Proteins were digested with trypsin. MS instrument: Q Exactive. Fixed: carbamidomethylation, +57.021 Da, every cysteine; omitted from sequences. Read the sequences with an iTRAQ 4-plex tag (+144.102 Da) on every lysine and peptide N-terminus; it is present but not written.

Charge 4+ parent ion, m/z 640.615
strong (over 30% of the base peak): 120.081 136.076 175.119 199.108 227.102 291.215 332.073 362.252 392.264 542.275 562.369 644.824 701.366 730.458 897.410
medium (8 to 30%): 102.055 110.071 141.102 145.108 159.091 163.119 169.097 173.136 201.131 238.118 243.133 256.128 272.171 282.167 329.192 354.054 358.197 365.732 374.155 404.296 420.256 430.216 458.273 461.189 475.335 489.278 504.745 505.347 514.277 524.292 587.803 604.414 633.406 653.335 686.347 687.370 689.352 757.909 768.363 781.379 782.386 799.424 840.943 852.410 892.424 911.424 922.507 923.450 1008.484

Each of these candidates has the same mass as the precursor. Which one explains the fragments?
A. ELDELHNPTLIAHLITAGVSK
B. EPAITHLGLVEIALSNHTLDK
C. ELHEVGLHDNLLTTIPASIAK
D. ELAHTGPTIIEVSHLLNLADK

Option: C; peptide: ELHEVGLHDNLLTTIPASIAK.

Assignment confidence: high
Fragment annotation:
291.215 y1 +K
362.252 y2 +A
475.335 y3 +I
562.369 y4 +S
633.406 y5 +A
730.458 y6 +P
365.732 y6(2+)
524.292 b3 +ELH
653.335 b4 +E
922.507 b7 +VGL
587.803 b9(2+) +HD
644.824 b10(2+) +N
430.216 b10(3+)
701.366 b11(2+) +L
757.909 b12(2+) +L
799.424 b13-H2O(2+)
238.118 internal-PAS-H2O
256.128 internal-PAS
102.055 Imm-E
110.071 Imm-H
145.108 intact tag